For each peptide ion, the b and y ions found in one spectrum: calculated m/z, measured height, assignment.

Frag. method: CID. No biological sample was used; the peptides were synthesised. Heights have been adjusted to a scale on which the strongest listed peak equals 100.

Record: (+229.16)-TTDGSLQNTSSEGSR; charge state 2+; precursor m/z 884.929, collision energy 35
319.172; 4 (y3)
331.218; 3 (b1)
432.266; 4 (b2)
535.247; 1 (y5)
547.292; 85 (b3)
604.314; 2 (b4)
622.279; 2 (y6)
691.346; 3 (b5)
723.327; 2 (y7)
804.430; 4 (b6)
837.370; 4 (y8)
932.489; 5 (b7)
965.428; 2 (y9)
1046.532; 2 (b8)
1078.512; 2 (y10)
1147.579; 3 (b9)
1165.544; 2 (y11)
1222.566; 100 (y12)
1234.611; 2 (b10)
1321.643; 1 (b11)
1337.593; 6 (y13)
1438.641; 5 (y14)
1450.686; 6 (b12)
1594.739; 2 (b14)

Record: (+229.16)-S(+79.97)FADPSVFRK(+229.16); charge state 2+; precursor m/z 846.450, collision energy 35
376.276; 14 (y1)
397.169; 2 (b1)
433.276; 2 (y5++)
481.803; 16 (y6++)
532.377; 1 (y2)
539.316; 1 (y7++)
544.237; 2 (b2)
574.835; 4 (y8++)
615.274; 3 (b3)
648.369; 3 (y9++)
658.816; 13 (b9++)
679.445; 4 (y3)
730.301; 64 (b4)
778.514; 13 (y4)
827.354; 3 (b5)
914.386; 8 (b6)
962.598; 100 (y6)
1077.625; 4 (y7)
1148.662; 2 (y8)
1295.731; 3 (y9)
1316.624; 4 (b9)

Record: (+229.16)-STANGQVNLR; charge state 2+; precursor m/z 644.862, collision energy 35
288.203; 31 (y2)
317.202; 38 (b1)
343.701; 8 (y6++)
400.722; 8 (y7++)
402.246; 19 (y3)
418.250; 35 (b2)
436.241; 8 (y8++)
486.765; 4 (y9++)
489.287; 50 (b3)
501.314; 35 (y4)
603.330; 58 (b4)
629.373; 100 (y5)
660.351; 19 (b5)
686.394; 27 (y6)
788.410; 92 (b6)
800.437; 54 (y7)
871.474; 58 (y8)
887.478; 65 (b7)
972.522; 62 (y9)
1001.521; 50 (b8)
1114.605; 100 (b9)

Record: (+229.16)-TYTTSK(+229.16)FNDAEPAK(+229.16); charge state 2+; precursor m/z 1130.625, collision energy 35
331.218; 1 (b1)
376.276; 14 (y1)
447.313; 3 (y2)
494.281; 3 (b2)
544.366; 81 (y3)
595.329; 3 (b3)
673.408; 6 (y4)
696.377; 4 (b4)
739.424; 2 (y9++)
744.445; 71 (y5)
758.906; 20 (b9++)
783.409; 7 (b5)
794.425; 2 (b10++)
833.464; 4 (y11++)
858.946; 9 (b11++)
859.472; 15 (y6)
883.988; 4 (y12++)
907.472; 3 (b12++)
942.991; 6 (b13++)
965.520; 10 (y13++)
973.515; 8 (y7)
1120.584; 5 (y8)
1140.667; 7 (b6)
1287.735; 9 (b7)
1401.778; 8 (b8)
1477.842; 5 (y9)
1516.805; 100 (b9)
1564.874; 7 (y10)
1587.842; 9 (b10)
1665.921; 4 (y11)
1716.885; 74 (b11)
1766.969; 5 (y12)
1813.937; 1 (b12)
1884.974; 9 (b13)
1930.032; 2 (y13)

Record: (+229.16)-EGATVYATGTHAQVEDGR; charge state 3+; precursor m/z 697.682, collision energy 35
232.140; 21 (y2)
347.167; 7 (y3)
359.213; 6 (b1)
416.234; 2 (b2)
456.220; 14 (y8++)
476.210; 6 (y4)
487.271; 2 (b3)
506.744; 5 (y9++)
535.255; 5 (y10++)
575.278; 9 (y5)
585.779; 8 (y11++)
588.319; 5 (b4)
621.297; 4 (y12++)
659.335; 26 (b11++)
687.387; 21 (b5)
703.337; 5 (y6)
758.883; 17 (b13++)
774.374; 26 (y7)
802.887; 22 (y15++)
808.418; 6 (b14++)
838.405; 2 (y16++)
850.451; 10 (b6)
866.916; 2 (y17++)
872.939; 15 (b15++)
911.433; 13 (y8)
921.488; 33 (b7)
930.452; 100 (b16++)
958.963; 5 (b17++)
1012.481; 4 (y9)
1022.536; 5 (b8)
1069.502; 9 (y10)
1079.557; 5 (b9)
1170.550; 5 (y11)
1180.605; 8 (b10)
1241.587; 3 (y12)

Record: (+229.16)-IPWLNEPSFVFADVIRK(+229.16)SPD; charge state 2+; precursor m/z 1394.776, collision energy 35
626.386; 5 (b3)
675.387; 3 (y4)
738.425; 1 (y11++)
739.470; 6 (b4)
831.489; 3 (y5)
853.513; 7 (b5)
904.001; 11 (y14++)
944.573; 2 (y6)
968.523; 3 (y15++)
982.556; 16 (b6)
1025.544; 3 (y16++)
1043.641; 34 (y7)
1057.585; 4 (b16++)
1079.609; 3 (b7)
1082.086; 5 (y17++)
1158.668; 9 (y8)
1166.641; 19 (b8)
1175.126; 6 (y18++)
1223.652; 100 (y19++)
1229.705; 7 (y9)
1236.214; 21 (b17++)
1279.730; 24 (b18++)
1313.709; 6 (b9)
1328.257; 7 (b19++)
1376.774; 18 (y10)
1412.778; 3 (b10)
1475.842; 6 (y11)
1559.846; 3 (b11)
1622.910; 2 (y12)
1630.883; 3 (b12)
1709.942; 2 (y13)
1745.910; 19 (b13)
1806.995; 29 (y14)
1844.978; 1 (b14)
1936.038; 4 (y15)

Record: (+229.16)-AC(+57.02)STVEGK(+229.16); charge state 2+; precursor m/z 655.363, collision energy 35
301.207; 13 (b1)
376.276; 14 (y1)
425.248; 3 (y6++)
433.297; 100 (y2)
461.238; 16 (b2)
505.263; 3 (y7++)
548.270; 18 (b3)
562.340; 39 (y3)
649.318; 20 (b4)
661.408; 10 (y4)
748.386; 25 (b5)
762.456; 15 (y5)
849.488; 33 (y6)
877.429; 68 (b6)
934.450; 9 (b7)
1009.519; 33 (y7)

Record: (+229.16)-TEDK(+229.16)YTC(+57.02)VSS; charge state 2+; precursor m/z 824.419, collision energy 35
331.218; 10 (b1)
452.181; 2 (y4)
460.260; 10 (b2)
548.308; 7 (b5++)
553.229; 3 (y5)
575.287; 45 (b3)
598.832; 10 (b6++)
659.313; 9 (y9++)
678.847; 54 (b7++)
716.292; 25 (y6)
728.381; 100 (b8++)
771.897; 68 (b9++)
932.545; 5 (b4)
1073.550; 44 (y7)
1095.609; 5 (b5)
1188.577; 10 (y8)
1196.656; 1 (b6)
1317.619; 4 (y9)

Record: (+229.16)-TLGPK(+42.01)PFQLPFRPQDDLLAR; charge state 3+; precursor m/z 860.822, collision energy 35
331.218; 11 (b1)
359.240; 2 (y3)
384.744; 3 (b5++)
444.302; 12 (b2)
472.324; 45 (y4)
501.323; 11 (b3)
542.299; 1 (y9++)
587.351; 42 (y5)
615.833; 8 (y10++)
627.376; 4 (b9++)
664.359; 6 (y11++)
702.378; 2 (y6)
720.902; 4 (y12++)
768.482; 32 (b5)
784.931; 2 (y13++)
827.488; 13 (b12++)
830.437; 3 (y7)
906.991; 21 (y15++)
927.489; 15 (y8)
940.043; 3 (b14++)
992.044; 1 (y16++)
997.557; 75 (b15++)
1012.603; 3 (b7)
1040.571; 27 (y17++)
1055.070; 100 (b16++)
1069.081; 55 (y18++)
1083.591; 1 (y9)
1111.612; 15 (b17++)
1140.661; 6 (b8)
1168.154; 15 (b18++)
1203.673; 21 (b19++)
1253.745; 6 (b9)